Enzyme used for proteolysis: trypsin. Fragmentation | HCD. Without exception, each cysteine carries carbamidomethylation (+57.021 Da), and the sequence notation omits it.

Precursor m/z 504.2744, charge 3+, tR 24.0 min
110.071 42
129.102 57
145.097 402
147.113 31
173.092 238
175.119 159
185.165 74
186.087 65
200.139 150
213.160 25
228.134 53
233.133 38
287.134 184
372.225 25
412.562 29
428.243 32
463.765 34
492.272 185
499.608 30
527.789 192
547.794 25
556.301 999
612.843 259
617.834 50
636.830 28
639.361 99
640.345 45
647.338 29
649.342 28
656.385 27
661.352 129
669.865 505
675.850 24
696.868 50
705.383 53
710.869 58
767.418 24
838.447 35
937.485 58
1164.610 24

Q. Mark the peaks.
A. 145.10: a2, 173.09: b2, 175.12: y1, 186.09: int(AN), 200.14: int(NL-28), 228.13: int(NL), 287.13: b3, 428.24: y7^2, 463.77: y8^2, 492.27: y9^2, 527.79: y10^2, 556.30: y11^2, 612.84: y12^2, 639.36: y5-17, 656.39: y5, 661.35: y13-17^2, 669.87: y13^2, 696.87: y14-17^2, 705.38: y14^2, 767.42: y6-17, 838.45: y7-17

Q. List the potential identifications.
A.
- TANLGAGAAQPLRDR, probability 99%

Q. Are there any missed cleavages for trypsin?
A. Missed sites: 1, after R13.

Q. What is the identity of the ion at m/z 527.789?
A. The ion observed at m/z 527.789 is y10^2. It represents the last 10 residues (AGAAQPLRDR), charge 2+.

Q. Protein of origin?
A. Apolipoprotein E (Apoe, P08226, Mus musculus), residues 202 to 216.